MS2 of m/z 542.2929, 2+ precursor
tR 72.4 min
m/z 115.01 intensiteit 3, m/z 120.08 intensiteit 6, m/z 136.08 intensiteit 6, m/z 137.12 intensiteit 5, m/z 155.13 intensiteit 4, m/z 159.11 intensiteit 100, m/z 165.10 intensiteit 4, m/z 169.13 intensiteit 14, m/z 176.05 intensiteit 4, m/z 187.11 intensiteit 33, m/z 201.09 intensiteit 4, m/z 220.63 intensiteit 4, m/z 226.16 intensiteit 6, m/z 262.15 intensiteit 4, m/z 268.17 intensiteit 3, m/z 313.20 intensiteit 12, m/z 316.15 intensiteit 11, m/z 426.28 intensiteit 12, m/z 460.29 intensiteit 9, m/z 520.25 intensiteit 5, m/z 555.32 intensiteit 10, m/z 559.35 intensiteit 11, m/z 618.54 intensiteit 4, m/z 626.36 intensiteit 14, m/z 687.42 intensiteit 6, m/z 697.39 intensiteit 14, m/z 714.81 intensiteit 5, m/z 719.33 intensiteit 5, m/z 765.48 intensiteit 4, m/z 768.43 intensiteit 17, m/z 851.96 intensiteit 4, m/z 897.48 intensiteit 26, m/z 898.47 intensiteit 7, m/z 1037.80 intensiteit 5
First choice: SVEAAAELSAK(+8.01), probability 99%
PTMs: a heavy SILAC label on K11 | Elemental formula: C39[13C]6H78N10[15N]2O18 | Calculated mass: 1082.5699 Da | Mass error: +1.2 ppm | Share of listed intensity explained: 70% | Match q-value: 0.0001 | Source protein: Parathymosin (PTMS, P20962) | Protein positions: 5-15 | Species: Homo sapiens | Residues whose order the peaks leave open: S1-V2
Peak annotations: 155.13 y1, 226.16 y2, 313.20 y3, 426.28 y4, 555.32 y5, 626.36 y6, 697.39 y7, 768.43 y8, 897.48 y9, 187.11 b2, 316.15 b3, 137.12 y1-H2O, 159.11 a2, 201.09 int. EA

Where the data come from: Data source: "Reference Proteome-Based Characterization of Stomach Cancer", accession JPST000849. Sampled organism(s): Homo sapiens. Quantitative proteomic characterization of stomach (gastric) cancer cell lines using a SILAC-labelled reference proteome as an internal standard. Several gastric cancer cell lines (SNU-1, SNU-5, SNU-16, MKN-45, MKN-74) were analysed with replicates and peptide fractionation. The sample: strain: MKN-74; material: cells; health: stomach cancer; fraction: fraction 7. Enzymatic digestion was performed using trypsin. Data were collected with HCD fragmentation on Q Exactive.